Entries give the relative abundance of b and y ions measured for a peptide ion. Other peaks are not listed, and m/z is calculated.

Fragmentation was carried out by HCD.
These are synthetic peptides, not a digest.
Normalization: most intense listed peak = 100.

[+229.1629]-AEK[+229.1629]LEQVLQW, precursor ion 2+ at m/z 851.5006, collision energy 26
(301.207,3) b1
(333.156,6) y2
(430.250,2) b2
(446.240,3) y3
(515.321,5) b5++
(579.350,17) b6++
(628.884,38) b7++
(673.367,2) y5
(685.426,55) b8++
(749.456,100) b9++
(787.508,2) b3
(900.592,2) b4
(1029.635,5) b5
(1157.693,5) b6
(1256.761,10) b7
(1369.846,13) b8

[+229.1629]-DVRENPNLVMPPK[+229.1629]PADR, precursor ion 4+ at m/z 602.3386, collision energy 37
(175.119,100) y1
(300.687,9) b3++
(345.197,41) b1
(365.208,5) b4++
(422.230,23) b5++
(444.266,9) b2
(456.777,14) y6++
(458.236,27) y4
(505.303,77) y7++
(527.778,59) b7++
(570.823,55) y8++
(584.320,77) b8++
(620.358,23) y9++
(633.854,68) b9++
(650.373,23) b13+++
(676.900,14) y10++
(688.052,41) y16+++
(699.374,41) b10++
(733.921,5) y11++
(744.745,36) b16+++
(782.448,9) y12++
(912.546,9) y6
(1009.599,18) y7
(1140.640,5) y8

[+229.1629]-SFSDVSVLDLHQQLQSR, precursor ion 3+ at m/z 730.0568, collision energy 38
(175.119,17) y1
(252.150,3) y4++
(262.151,12) y2
(317.202,9) b1
(390.210,16) y3
(448.738,56) y7++
(464.271,11) b2
(503.294,22) y4
(505.281,20) y8++
(551.303,9) b3
(562.794,6) y9++
(619.336,6) y10++
(631.352,49) y5
(666.330,99) b4
(668.870,1) y11++
(712.386,2) y12++
(715.380,7) b11++
(759.411,100) y6
(761.920,2) y13++
(765.398,40) b5
(779.409,9) b12++
(843.438,8) b13++
(852.430,73) b6
(896.470,54) y7
(899.980,2) b14++
(951.498,30) b7
(1009.554,21) y8
(1064.583,8) b8
(1124.581,29) y9
(1179.609,48) b9
(1237.665,15) y10
(1292.694,10) b10
(1336.733,2) y11
(1423.765,3) y12

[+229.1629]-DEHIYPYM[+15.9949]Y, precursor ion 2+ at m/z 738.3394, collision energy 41
(182.081,1) y1
(329.117,8) y2
(345.197,15) b1
(362.695,6) b4++
(444.227,3) b5++
(474.240,47) b2
(492.180,2) y3
(589.233,2) y4
(611.299,100) b3
(724.383,20) b4
(887.446,6) b5

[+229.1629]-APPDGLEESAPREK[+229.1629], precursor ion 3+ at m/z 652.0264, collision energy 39
(301.207,86) b1
(376.276,14) y1
(379.740,9) y4++
(398.260,7) b2
(415.258,5) y5++
(458.774,36) y6++
(505.318,11) y2
(523.296,21) y7++
(587.817,6) y8++
(610.340,22) b4
(667.361,23) b5
(672.870,70) y10++
(725.380,1) b12++
(730.383,18) y11++
(758.472,7) y4
(778.910,49) y12++
(780.445,11) b6
(827.436,100) y13++
(829.509,3) y5
(909.488,5) b7
(916.541,7) y6
(1038.531,3) b8
(1045.584,3) y7
(1125.562,1) b9
(1174.627,4) y8
(1344.732,3) y10
(1459.759,1) y11
(1556.812,3) y12

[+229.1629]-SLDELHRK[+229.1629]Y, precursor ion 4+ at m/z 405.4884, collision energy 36
(182.081,4) y1
(278.171,7) y4+++
(317.202,82) b1
(348.224,17) y3++
(416.753,85) y4++
(430.286,43) b2
(473.295,42) y5++
(537.817,25) y6++
(539.339,28) y2
(545.313,100) b3
(595.330,22) y7++
(674.356,35) b4
(787.440,6) b5

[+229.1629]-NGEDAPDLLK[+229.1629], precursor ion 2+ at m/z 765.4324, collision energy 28
(344.213,11) b1
(376.276,33) y1
(489.360,11) y2
(530.277,13) b3
(602.444,56) y3
(645.304,100) b4
(716.341,32) b5
(814.524,35) y5
(885.561,76) y6
(928.421,44) b7
(1000.588,9) y7
(1041.505,7) b8
(1154.589,13) b9
(1186.652,9) y9

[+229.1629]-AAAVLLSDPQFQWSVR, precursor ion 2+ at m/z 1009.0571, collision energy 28
(175.119,5) y1
(301.207,9) b1
(361.219,2) y3
(372.244,10) b2
(443.282,17) b3
(542.350,24) b4
(547.299,5) y4
(655.434,24) b5
(675.357,2) y5
(768.518,20) b6
(855.550,8) b7
(970.577,83) b8
(1047.537,100) y8
(1162.564,5) y9
(1249.596,15) y10
(1362.680,11) y11
(1475.764,11) y12
(1574.833,4) y13
(1645.870,3) y14

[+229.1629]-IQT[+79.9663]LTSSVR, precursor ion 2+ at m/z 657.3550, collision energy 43
(175.119,100) y1
(274.187,11) y2
(343.254,79) b1
(361.219,7) y3
(448.251,13) y4
(471.313,34) b2
(549.299,9) y5
(662.383,21) y6